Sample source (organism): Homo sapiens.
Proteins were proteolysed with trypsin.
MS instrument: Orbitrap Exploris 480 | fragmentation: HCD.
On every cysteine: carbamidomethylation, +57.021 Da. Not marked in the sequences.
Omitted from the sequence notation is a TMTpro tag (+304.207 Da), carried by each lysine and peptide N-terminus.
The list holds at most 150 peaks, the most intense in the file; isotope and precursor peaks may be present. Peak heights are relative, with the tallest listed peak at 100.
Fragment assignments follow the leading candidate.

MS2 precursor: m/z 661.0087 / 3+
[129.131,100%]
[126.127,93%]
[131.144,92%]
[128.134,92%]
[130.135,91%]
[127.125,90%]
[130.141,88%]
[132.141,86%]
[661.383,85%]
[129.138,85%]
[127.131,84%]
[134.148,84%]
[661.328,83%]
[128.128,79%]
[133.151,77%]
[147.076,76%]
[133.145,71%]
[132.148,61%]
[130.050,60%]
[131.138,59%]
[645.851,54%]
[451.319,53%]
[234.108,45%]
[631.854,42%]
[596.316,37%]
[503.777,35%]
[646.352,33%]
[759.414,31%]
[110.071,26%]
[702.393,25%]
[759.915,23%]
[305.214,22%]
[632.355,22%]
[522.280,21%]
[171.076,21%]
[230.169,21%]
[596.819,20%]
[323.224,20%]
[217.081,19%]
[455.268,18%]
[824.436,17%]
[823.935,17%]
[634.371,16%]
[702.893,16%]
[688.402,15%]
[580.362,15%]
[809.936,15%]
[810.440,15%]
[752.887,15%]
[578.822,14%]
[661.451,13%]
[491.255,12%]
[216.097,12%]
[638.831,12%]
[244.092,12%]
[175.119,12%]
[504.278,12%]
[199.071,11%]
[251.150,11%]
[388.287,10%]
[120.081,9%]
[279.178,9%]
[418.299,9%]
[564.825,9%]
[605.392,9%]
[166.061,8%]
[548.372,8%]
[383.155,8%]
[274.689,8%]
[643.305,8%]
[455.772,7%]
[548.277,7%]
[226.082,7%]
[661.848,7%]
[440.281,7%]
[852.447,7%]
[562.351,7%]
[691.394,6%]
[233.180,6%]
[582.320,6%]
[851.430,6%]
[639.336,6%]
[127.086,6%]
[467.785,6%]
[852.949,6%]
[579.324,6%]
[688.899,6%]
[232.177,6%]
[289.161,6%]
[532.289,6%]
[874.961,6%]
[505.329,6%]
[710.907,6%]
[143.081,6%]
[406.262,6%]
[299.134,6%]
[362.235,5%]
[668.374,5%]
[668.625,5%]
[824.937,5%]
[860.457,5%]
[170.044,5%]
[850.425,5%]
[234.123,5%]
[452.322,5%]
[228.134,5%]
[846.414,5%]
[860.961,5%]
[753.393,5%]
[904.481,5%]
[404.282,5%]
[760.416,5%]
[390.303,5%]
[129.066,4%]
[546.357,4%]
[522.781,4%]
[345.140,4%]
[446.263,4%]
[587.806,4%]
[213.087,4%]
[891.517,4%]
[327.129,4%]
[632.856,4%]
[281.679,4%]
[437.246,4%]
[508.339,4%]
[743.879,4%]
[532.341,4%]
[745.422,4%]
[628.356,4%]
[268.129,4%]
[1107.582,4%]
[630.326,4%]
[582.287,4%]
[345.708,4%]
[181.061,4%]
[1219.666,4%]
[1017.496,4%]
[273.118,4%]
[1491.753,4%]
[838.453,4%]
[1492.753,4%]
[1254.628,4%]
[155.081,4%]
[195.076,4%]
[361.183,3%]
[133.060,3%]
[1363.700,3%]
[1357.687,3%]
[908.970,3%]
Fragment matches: y1 +Q = 147.076 | y2 +S = 234.108 | b1 +T = 406.262 | b2 +V = 505.329 | b3 +E = 634.371 | b5 +TR = 891.517 | b5++ = 446.263 | b6++ +D = 503.777 | b7++ +G = 532.289 | b8++ +Q = 596.316 | b9++ +V = 645.851 | b10++ +I = 702.393 | b11++ +N = 759.414 | b12++ +E = 823.935 | y1-H2O = 129.066 | y2-H2O = 216.097 | y2-NH3 = 217.081 | b8-NH3++ = 587.806 | b14-H2O++ = 908.970 | internal-NET-H2O = 327.129 | internal-NET = 345.140 | cleaved tag = 305.214 | reporter = 126.127 | reporter = 127.125 | reporter = 127.131 | reporter = 128.128 | reporter = 128.134 | reporter = 129.131 | reporter = 129.138 | reporter = 130.135 | reporter = 130.141 | reporter = 131.138 | reporter = 131.144 | reporter = 132.141 | reporter = 132.148 | reporter = 133.145 | reporter = 133.151 | reporter = 134.148 | b6++ iso1 = 504.278 | b8++ iso1 = 596.819 | b9++ iso1 = 646.352 | b10++ iso1 = 702.893 | b11++ iso1 = 759.915 | b11++ iso2 = 760.416 | b12++ iso1 = 824.436 | b12++ iso2 = 824.937
Plausible peptides: {"TVETRDGQVINETSQ": "very strong"}
PTMs: only the fixed ones
Theoretical neutral mass: 1980.0085 Da
Intensity explained: 64%
Backbone bonds with an ion: 13 of 14
Protein match: Vimentin (VIM, P08670)
Protein positions: 446-460
Protein's organism: Homo sapiens
Cleavage: one end was not made by the enzyme
Residues the ladder does not order: T4-R5